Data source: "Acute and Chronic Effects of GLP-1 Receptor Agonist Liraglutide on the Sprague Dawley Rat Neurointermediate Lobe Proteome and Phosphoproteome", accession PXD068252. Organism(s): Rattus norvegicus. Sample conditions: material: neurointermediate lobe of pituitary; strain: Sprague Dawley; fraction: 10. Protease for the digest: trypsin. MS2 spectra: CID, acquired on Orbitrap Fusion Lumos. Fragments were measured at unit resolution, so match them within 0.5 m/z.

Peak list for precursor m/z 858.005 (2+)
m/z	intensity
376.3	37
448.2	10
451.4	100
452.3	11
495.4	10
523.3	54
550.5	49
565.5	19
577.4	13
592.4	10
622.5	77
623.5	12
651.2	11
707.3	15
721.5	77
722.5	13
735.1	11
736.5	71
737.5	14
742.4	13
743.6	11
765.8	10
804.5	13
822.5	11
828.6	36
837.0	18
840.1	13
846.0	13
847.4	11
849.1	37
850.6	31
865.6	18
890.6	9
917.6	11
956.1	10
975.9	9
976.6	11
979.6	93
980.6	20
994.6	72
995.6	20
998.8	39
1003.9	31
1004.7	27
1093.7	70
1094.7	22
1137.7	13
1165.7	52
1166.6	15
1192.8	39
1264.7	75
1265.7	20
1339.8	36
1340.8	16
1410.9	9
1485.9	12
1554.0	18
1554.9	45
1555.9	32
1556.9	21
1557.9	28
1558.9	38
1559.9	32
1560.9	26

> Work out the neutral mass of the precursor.
The value is 1713.995 Da, the product of (m/z − 1.00728) and 2.

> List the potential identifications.
(tmtpro)-AFVVEEWVK(tmtpro)
Reliability: 99%

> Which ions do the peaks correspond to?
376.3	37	b1+
448.2	10	n/a
451.4	100	y1+
452.3	11	y1+ isotope
495.4	10	a2+
523.3	54	b2+
550.5	49	y2+
565.5	19	n/a
577.4	13	n/a
592.4	10	n/a
622.5	77	b3+
623.5	12	b3+ isotope
651.2	11	n/a
707.3	15	n/a
721.5	77	b4+
722.5	13	b4+ isotope
735.1	11	n/a
736.5	71	y3+
737.5	14	y3+ isotope
742.4	13	n/a
743.6	11	n/a
765.8	10	n/a
804.5	13	n/a
822.5	11	n/a
828.6	36	n/a
837.0	18	n/a
840.1	13	n/a
846.0	13	n/a
847.4	11	n/a
849.1	37	parent-H2O++
850.6	31	b5+
865.6	18	y4+
890.6	9	n/a
917.6	11	n/a
956.1	10	n/a
975.9	9	n/a
976.6	11	y5-H2O+
979.6	93	b6+
980.6	20	b6+ isotope
994.6	72	y5+
995.6	20	y5+ isotope
998.8	39	n/a
1003.9	31	n/a
1004.7	27	n/a
1093.7	70	y6+
1094.7	22	y6+ isotope
1137.7	13	a7+
1165.7	52	b7+
1166.6	15	b7+ isotope
1192.8	39	y7+
1264.7	75	b8+
1265.7	20	b8+ isotope
1339.8	36	y8+
1340.8	16	y8+ isotope
1410.9	9	n/a
1485.9	12	n/a
1554.0	18	n/a
1554.9	45	n/a
1555.9	32	n/a
1556.9	21	n/a
1557.9	28	n/a
1558.9	38	n/a
1559.9	32	n/a
1560.9	26	n/a

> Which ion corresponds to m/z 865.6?
The ion observed at m/z 865.6 is y4+. It represents the last 4 residues (EWVK), charge 1+.